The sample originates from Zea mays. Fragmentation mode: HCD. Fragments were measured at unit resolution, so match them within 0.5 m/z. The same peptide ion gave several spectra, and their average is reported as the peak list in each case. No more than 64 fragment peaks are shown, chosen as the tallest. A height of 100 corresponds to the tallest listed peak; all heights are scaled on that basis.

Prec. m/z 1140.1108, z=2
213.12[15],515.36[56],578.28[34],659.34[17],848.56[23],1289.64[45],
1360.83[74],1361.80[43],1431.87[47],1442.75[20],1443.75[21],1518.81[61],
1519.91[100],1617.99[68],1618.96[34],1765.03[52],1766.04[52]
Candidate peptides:
1. KGETVFVSAASGAVGQLVGQFAR | probable
Chemical formula: C101H163N29O31
Share of listed intensity explained: 74%
Annotated peaks:
ion	m/z
b5	515.36
y5	578.28
y6-H2O	659.34
b8	848.56
y13	1289.64
y14	1360.83
y15	1431.87
y16	1518.81
y17	1617.99
y17 iso1	1618.96
y18	1765.03
y18 iso1	1766.04